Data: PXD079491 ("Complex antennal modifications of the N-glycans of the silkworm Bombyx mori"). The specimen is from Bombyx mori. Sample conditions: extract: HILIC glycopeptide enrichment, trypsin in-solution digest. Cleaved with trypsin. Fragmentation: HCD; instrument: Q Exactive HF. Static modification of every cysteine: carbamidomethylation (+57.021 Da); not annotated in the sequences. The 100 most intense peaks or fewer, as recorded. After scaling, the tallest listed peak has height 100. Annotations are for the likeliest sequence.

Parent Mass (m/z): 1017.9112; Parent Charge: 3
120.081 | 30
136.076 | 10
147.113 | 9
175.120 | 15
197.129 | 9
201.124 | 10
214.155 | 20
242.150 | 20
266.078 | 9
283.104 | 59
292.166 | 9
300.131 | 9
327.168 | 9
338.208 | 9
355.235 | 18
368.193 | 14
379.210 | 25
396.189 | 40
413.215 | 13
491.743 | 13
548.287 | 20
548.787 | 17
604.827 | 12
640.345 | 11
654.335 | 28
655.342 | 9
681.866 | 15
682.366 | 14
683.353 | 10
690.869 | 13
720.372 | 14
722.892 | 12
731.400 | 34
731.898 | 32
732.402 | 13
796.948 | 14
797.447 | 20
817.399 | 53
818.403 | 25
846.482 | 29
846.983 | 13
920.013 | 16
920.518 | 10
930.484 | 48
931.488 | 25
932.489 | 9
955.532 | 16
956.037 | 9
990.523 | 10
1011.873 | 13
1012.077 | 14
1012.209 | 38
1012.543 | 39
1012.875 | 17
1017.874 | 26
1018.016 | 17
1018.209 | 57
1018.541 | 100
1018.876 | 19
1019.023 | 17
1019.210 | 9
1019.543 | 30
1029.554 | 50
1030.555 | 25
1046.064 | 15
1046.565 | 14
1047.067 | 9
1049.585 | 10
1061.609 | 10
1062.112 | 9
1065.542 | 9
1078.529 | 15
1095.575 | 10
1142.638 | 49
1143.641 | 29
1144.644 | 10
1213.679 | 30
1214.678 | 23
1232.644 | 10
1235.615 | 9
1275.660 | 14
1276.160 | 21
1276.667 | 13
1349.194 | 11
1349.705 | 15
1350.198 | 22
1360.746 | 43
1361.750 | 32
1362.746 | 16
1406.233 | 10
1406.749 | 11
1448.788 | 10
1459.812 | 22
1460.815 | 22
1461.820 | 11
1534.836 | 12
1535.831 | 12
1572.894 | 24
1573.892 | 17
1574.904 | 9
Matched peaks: no assignments
Likeliest peptide: no reliable match
Precursor neutral mass: 3050.712 Da